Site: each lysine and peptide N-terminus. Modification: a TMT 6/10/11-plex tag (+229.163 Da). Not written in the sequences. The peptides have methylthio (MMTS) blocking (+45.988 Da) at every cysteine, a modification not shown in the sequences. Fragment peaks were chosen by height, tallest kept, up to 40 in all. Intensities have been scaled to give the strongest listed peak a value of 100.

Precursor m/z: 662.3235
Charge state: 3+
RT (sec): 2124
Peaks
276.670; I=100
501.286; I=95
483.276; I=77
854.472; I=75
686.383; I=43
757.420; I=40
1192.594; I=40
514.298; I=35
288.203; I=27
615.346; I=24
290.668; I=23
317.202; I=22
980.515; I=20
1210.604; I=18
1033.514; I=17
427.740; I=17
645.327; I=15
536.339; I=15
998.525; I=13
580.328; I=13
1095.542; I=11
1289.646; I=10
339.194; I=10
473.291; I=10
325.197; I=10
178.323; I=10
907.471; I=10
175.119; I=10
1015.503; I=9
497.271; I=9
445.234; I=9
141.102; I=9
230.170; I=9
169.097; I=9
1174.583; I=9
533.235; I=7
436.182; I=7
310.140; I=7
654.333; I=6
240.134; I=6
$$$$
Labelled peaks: [(175.119, "y1 +R"), (288.203, "y2 +I"), (514.298, "y4 +PE"), (615.346, "y5 +T"), (686.383, "y6 +A"), (757.420, "y7 +A"), (854.472, "y8 +P"), (427.740, "y8(2+)"), (998.525, "y10 +GS"), (1210.604, "y12 +PD"), (654.333, "y13(2+) +P"), (317.202, "b1 +S"), (497.271, "y4-17"), (980.515, "y10-18"), (1095.542, "y11-18"), (1192.594, "y12-18"), (1289.646, "y13-18"), (645.327, "y13-18(2+)"), (483.276, "b3-98"), (580.328, "b4-98"), (1033.514, "b9-98"), (141.102, "int. PA-28"), (169.097, "int. PA"), (240.134, "int. PAA"), (310.140, "int. PPD"), (230.170, "cleaved tag")]
Likeliest peptide: SPS[+79.9663]PPPDGSPAATPEIR
Reliability: 0.85
Other contenders: SPSPPPDGS[+79.9663]PAATPEIR, 0.10
The fragments leave the site open.
Modifications: phosphorylation on S3
Calculated monoisotopic mass: 1983.9506 Da
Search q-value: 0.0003
Protein match: Myc box-dependent-interacting protein 1 (Bin1, O08539)
Position in protein: 296-312
Species: Mus musculus
Observed mass: 1983.949 Da
Residues whose order the peaks leave open: P2-P4, P6-D7, G8-S9, P14-E15

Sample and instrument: Taxon: Mus musculus. Proteolysis: trypsin. The instrument was Orbitrap Fusion Lumos.